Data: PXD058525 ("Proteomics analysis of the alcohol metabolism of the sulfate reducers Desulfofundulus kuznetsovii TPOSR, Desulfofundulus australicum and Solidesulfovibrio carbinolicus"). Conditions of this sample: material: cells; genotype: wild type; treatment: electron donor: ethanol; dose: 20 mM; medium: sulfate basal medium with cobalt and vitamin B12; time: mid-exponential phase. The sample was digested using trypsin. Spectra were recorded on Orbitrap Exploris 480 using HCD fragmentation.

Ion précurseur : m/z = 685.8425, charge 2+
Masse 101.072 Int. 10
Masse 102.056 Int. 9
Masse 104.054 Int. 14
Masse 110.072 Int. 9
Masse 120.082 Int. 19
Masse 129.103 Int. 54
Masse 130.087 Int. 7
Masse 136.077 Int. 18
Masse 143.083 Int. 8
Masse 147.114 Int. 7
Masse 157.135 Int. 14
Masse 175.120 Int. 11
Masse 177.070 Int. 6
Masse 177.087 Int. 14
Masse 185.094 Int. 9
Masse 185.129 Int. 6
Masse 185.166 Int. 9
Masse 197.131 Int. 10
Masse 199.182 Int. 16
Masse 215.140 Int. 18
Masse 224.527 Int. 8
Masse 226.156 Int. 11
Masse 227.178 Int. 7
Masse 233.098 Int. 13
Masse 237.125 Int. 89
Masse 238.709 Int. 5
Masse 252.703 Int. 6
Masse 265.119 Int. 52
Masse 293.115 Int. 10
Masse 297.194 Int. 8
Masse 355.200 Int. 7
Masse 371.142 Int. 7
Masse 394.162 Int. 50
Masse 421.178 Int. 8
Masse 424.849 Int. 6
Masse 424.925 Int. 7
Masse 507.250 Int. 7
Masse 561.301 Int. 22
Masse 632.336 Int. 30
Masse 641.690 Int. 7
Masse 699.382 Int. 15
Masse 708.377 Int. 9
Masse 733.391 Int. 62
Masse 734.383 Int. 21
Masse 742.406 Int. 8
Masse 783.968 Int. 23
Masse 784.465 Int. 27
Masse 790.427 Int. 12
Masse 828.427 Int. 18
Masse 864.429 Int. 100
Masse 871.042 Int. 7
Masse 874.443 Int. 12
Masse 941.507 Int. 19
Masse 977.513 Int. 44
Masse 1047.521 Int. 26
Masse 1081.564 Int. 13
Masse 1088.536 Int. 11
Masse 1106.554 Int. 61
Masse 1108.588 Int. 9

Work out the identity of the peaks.
ion	m/z
y1 +R	175.120
y5	561.301
y6 +A	632.336
y7 +T	733.391
y8 +M	864.429
y9 +I	977.513
y10 +E	1106.554
b2 +TY	265.119
b3 +E	394.162
b4 +I	507.250
y10-H2O	1088.536
a2	237.125
internal-MT	233.098
internal-YE	293.115
Imm-E	102.056
Imm-M	104.054
Imm-Y	136.077

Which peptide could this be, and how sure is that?
TYEIMTAESIGR, probability 0.99